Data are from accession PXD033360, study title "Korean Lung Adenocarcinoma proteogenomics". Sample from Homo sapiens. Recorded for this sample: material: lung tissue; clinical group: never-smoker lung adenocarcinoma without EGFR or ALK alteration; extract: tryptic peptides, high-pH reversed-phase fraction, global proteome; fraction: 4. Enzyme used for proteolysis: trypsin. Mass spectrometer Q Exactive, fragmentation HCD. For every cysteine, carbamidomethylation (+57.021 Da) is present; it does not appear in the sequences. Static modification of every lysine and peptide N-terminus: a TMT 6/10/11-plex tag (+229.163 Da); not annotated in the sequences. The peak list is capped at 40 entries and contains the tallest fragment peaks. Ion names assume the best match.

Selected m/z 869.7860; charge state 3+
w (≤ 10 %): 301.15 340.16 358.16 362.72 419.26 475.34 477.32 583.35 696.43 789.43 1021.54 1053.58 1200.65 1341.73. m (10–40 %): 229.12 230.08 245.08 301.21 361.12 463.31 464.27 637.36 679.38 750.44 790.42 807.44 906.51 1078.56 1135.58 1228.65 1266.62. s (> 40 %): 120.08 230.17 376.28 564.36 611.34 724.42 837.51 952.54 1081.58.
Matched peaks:
mz,ion
376.28,y(1) +K
463.31,y(2) +S
564.36,y(3) +T
679.38,y(4) +D
807.44,y(5) +Q
906.51,y(6) +V
1021.54,y(7) +D
1078.56,y(8) +G
1135.58,y(9) +G
1266.62,y(10) +M
301.21,b(1) +A
464.27,b(2) +Y
611.34,b(3) +F
724.42,b(4) +I
837.51,b(5) +L
952.54,b(6) +D
1081.58,b(7) +E
1228.65,b(8) +F
1341.73,b(9) +L
789.43,y(5)-H2O
790.42,y(5)-NH3
583.35,a(3)
696.43,a(4)
1053.58,a(7)
1200.65,a(8)
229.12,internal LD
230.08,internal GGD
245.08,internal DE
358.16,internal LDE
361.12,internal MGGD
120.08,imm F
230.17,cleaved tag
First choice: AYFILDEFLMGGDVQDTSK
Probability correct: 99%
Close rivals: n/a
Molecular formula: C113[13C]8H185N23[15N]2O36S
Bonds covered: 18 of 18
Source protein: AP-1 complex subunit sigma-1A (AP1S1, P61966)
Position in protein: 110-128
Protein's organism: Homo sapiens
Order not shown by the fragments: none